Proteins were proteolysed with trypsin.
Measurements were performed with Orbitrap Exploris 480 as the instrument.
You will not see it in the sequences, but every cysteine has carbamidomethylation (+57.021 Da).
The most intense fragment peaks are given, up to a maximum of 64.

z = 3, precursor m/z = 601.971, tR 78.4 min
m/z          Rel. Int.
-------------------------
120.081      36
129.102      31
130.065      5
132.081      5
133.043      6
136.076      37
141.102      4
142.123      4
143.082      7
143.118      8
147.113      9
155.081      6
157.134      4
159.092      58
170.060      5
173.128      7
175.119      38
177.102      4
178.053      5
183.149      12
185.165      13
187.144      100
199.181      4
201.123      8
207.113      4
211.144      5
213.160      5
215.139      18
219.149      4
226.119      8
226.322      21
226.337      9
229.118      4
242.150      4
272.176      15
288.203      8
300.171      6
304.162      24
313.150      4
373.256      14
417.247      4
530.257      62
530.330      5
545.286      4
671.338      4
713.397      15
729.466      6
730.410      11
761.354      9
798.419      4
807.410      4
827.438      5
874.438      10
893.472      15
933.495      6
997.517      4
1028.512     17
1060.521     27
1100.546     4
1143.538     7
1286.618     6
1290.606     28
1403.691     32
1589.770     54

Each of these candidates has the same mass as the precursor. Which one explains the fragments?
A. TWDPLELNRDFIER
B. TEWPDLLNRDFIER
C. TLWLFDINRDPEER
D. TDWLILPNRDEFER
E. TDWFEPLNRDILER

Best fit: C

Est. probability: 99%
Fragment ions: immonium F 120.081; immonium W 159.092; y1 175.119; a2 187.144; int(DI-CO) 201.123; b2 215.139; int(DI) 229.118; int(LW-CO) 272.176; int(LW) 300.171; y2 304.162; y4 530.257; y8 1028.512; y9 1143.538; y10 1290.606; y11 1403.691; y12 1589.770
Further peaks fit a co-eluting peptide: AAVPSGASTGIYEALELR (3+, m/z 602.32): b2 143.082; b3 242.150; y2 288.203; y3 417.247; y4 530.330; y6 730.410; y7 893.472